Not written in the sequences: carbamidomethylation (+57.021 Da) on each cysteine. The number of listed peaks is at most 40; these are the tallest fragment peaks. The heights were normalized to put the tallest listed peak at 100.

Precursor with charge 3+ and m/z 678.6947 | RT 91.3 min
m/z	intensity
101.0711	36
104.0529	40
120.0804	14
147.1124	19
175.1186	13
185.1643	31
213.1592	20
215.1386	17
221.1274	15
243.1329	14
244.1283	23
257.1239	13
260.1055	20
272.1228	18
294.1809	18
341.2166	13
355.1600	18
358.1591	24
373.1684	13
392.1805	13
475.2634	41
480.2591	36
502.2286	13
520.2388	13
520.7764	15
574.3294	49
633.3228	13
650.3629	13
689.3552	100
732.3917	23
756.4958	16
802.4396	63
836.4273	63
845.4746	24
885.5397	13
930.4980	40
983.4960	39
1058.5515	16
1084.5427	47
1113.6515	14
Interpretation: VLQYDLLMQQLDVSNVR
ID confidence: very high, 99%
Competing matches: none
Modified residues: none
Matched intensity: 56%
Backbone bonds with an ion: 11 of 16
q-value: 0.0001
Measured neutral mass: 2033.062 Da
Order not fixed by the main ion series: V1-L2, Y4-L6, S14-V16
Peak identities: y1+ at 175.1186 | y4+ at 475.2634 | y5+ at 574.3294 | y6+ at 689.3552 | y7+ at 802.4396 | y8+ at 930.4980 | y9+ at 1058.5515 | b2+ at 213.1592 | b3+ at 341.2166 | b6+ at 732.3917 | b7+ at 845.4746 | y9-H2O++ at 520.7764 | a2+ at 185.1643 | QQ internal at 257.1239 | MQ internal at 260.1055 | YDL internal at 392.1805 | LQYD internal at 520.2388 | imm. Q at 101.0711 | imm. M at 104.0529
Likely interfering peptide: LEDLEAIAAIVAK/2 at m/z 678.39, with y1+ at 147.1124 | b2+ at 243.1329 | b3+ at 358.1591 | y8+ at 756.4958 | y9+ at 885.5397 | y11+ at 1113.6515

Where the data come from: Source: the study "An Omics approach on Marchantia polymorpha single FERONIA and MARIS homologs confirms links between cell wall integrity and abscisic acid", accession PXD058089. Sample species: Marchantia polymorpha. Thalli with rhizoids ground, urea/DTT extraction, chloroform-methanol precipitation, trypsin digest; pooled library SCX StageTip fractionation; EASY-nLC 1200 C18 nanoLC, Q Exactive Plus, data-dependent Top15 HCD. Experimental condition: run type: fraction series; material: thallus with rhizoids; pooled conditions: Tak-1, Tak-2, Mpfer-1, Mpmri-1; extract: strong cation exchange fractionation; fraction: SCX fraction 7. The peptides result from digestion with trypsin. Instrument: Q Exactive Plus; fragmentation: HCD.